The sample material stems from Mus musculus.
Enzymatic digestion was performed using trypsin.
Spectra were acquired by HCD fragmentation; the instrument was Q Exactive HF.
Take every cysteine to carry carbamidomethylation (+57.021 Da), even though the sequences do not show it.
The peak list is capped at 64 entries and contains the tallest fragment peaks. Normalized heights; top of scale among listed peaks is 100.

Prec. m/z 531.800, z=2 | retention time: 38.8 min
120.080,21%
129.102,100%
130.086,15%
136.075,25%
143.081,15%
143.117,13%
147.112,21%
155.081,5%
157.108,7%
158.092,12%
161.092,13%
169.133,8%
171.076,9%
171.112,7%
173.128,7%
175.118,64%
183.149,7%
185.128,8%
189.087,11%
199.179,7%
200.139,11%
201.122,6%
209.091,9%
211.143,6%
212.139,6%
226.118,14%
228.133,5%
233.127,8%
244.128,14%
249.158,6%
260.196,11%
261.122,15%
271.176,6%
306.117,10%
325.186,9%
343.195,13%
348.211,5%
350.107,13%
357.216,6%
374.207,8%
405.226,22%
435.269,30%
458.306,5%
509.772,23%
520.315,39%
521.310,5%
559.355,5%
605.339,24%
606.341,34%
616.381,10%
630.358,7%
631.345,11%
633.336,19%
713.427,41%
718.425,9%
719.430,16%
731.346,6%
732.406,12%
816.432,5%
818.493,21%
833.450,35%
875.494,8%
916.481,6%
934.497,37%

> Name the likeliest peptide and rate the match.
KTTVLDVMR 99%

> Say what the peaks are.
157.108	y1-H2O+
158.092	y1-NH3+
175.118	y1+
212.139	b2-H2O+
405.226	y3+
633.336	y5+
732.406	y6+
816.432	y7-NH3+
833.450	y7+
916.481	y8-H2O+
934.497	y8+

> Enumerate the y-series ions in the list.
y1, y3, y5, y6, y7 and y8.